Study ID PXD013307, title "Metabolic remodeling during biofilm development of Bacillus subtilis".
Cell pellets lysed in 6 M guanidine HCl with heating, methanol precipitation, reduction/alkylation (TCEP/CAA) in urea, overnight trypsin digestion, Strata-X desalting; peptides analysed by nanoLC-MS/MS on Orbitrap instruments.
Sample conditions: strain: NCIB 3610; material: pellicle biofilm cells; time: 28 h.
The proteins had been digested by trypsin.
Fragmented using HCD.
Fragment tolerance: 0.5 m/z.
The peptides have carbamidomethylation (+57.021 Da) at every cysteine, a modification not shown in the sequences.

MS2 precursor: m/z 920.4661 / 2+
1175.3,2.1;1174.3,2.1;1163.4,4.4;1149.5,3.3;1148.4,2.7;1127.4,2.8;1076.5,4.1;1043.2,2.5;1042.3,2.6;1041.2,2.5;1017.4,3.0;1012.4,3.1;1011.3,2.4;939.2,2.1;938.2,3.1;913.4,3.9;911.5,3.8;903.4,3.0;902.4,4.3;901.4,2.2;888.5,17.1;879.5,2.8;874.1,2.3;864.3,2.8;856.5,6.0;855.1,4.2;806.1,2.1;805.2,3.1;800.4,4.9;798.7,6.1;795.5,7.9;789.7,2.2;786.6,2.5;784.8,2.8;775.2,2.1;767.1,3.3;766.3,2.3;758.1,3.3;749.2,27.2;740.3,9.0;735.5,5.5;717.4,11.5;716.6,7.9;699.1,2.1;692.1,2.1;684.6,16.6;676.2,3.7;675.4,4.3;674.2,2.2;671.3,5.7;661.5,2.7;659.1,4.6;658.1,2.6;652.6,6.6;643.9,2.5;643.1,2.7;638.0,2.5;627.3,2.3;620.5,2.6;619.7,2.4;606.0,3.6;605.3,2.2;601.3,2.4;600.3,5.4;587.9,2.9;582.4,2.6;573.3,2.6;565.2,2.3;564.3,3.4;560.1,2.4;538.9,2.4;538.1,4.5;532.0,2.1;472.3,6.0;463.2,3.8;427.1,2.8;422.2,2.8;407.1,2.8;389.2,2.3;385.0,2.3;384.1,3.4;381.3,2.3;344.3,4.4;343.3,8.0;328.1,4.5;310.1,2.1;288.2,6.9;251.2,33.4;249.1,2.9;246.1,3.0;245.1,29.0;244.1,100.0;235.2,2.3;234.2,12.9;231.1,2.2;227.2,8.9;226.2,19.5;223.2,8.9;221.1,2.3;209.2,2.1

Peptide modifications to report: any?
No modifications to list.

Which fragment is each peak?
463.2 -> y5; 600.3 -> y6; 671.3 -> y7; 800.4 -> y8; 913.4 -> y9; 1076.5 -> y10; 251.2 -> b2; 288.2 -> y3-NH3; 234.2 -> b2-NH3; 223.2 -> a2; 601.3 -> y6 M+1

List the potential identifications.
IHPETVSYIEAHGTGTK
Estimated confidence: 99%

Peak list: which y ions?
y5, y6, y7, y8, y9 and y10.

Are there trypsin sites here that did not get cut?
No.